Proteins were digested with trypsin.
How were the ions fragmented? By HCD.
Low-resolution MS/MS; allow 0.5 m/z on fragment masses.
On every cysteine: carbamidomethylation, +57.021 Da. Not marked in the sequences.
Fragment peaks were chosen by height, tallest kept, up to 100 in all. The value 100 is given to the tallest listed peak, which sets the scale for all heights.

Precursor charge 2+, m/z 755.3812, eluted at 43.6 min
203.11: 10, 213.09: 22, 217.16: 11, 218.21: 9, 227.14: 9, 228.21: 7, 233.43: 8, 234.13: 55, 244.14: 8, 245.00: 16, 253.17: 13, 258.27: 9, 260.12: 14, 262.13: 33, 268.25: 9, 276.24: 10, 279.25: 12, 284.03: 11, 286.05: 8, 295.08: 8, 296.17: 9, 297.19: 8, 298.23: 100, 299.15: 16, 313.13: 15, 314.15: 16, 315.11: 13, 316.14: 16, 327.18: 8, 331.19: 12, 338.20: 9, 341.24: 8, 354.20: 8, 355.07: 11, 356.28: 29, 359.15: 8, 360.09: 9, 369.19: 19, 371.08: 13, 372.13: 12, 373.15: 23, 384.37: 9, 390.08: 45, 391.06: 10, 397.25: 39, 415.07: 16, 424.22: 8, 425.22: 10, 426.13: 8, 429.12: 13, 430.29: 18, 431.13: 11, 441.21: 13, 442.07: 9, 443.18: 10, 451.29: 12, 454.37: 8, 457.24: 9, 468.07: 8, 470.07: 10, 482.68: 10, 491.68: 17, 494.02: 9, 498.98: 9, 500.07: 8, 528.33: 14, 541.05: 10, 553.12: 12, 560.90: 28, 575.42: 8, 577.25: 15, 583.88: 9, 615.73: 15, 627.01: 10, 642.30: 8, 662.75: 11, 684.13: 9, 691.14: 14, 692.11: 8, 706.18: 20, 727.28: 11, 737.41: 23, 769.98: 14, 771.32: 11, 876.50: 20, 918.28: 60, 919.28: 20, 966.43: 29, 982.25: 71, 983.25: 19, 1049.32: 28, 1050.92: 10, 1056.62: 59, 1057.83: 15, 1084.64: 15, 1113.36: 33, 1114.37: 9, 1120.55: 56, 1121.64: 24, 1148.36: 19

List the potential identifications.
{"NFQPM(+15.99)NANFGLLK": "99%"}

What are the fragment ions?
260.12: y2, 430.29: y4, 577.25: y5, 876.50: y8, 1120.55: y10, 560.90: y10++, 262.13: b2, 390.08: b3, 356.28: y3-NH3, 244.14: b2-H2O, 245.00: b2-NH3, 373.15: b3-NH3, 234.13: a2, 391.06: b3 isotope, 1121.64: y10 isotope